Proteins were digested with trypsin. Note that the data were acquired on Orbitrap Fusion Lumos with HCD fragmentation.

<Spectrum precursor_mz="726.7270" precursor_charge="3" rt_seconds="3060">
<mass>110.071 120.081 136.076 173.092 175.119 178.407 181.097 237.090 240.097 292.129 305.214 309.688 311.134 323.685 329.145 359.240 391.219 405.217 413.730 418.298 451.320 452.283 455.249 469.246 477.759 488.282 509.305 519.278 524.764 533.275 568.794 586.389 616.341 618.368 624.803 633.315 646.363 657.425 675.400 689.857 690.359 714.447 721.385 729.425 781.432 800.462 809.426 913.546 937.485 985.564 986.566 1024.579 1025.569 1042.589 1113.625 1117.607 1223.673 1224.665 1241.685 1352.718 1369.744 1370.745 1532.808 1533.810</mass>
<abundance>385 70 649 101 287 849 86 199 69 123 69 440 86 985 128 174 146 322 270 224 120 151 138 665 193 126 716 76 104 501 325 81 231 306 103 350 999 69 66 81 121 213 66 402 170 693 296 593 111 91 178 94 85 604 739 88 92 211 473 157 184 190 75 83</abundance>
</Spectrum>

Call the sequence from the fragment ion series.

At charge 3+, a precursor m/z of 726.7270 gives a neutral mass of 2177.159 Da.

The y series goes from the C-terminus, and its starting value is water plus a proton (19.018):
y1 175.119: +156.101 = R
y3 359.240: +184.121 = a gap (could be A + L/I, in either order)
y4 488.282: +129.042 = E
y5 616.341: +128.059 = Q
y6 729.425: +113.084 = L/I
y7 800.462: +71.037 = A
y8 913.546: +113.084 = L/I
y9 1042.589: +129.043 = E
y10 1113.625: +71.036 = A
y11 1241.685: +128.060 = Q
y12 1369.744: +128.059 = Q
y13 1532.808: +163.064 = Y
Whole peptide (MH+) minus the last y ion: 645.36 = residues left unassigned

From the N-terminus, the b series, with one proton (1.007) as its origin:
b1 452.283: +451.276 = F with the terminal +304.21
b2 509.305: +57.022 = G
b3 646.363: +137.058 = H
b4 809.426: +163.063 = Y
b5 937.485: +128.059 = Q

What the steps support is (+304.21)-FGHYQQAELALQE(184.121 Da)R; they leave the rest open. Leu and Ile weigh the same, so both are written L.

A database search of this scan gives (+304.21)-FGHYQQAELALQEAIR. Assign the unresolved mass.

AI accounts for the 184.121 gap (calc. 184.121).
Its calculated mass is 2177.155 Da, and the precursor gives 2177.159.

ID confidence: 99%
Assignments: 110.071 -> H immonium; 120.081 -> F immonium; 136.076 -> Y immonium; 175.119 -> y1; 292.129 -> int YQ; 305.214 -> tag ion; 311.134 -> int QAE-H2O; 323.685 -> b3²⁺; 329.145 -> int QAE; 359.240 -> y3; 405.217 -> b4²⁺; 452.283 -> b1; 469.246 -> b5²⁺; 488.282 -> y4; 509.305 -> b2; 524.764 -> b6-NH3²⁺; 533.275 -> b6²⁺; 568.794 -> b7²⁺; 616.341 -> y5; 618.368 -> a3; 624.803 -> b8-NH3²⁺; 633.315 -> b8²⁺; 646.363 -> b3; 689.857 -> b9²⁺; 690.359 -> b9²⁺ 13C; 729.425 -> y6; 781.432 -> a4; 800.462 -> y7; 809.426 -> b4; 913.546 -> y8; 937.485 -> b5; 1024.579 -> y9-H2O; 1025.569 -> y9-NH3; 1042.589 -> y9; 1113.625 -> y10; 1223.673 -> y11-H2O; 1224.665 -> y11-NH3; 1241.685 -> y11; 1352.718 -> y12-NH3; 1369.744 -> y12; 1370.745 -> y12 13C; 1532.808 -> y13; 1533.810 -> y13 13C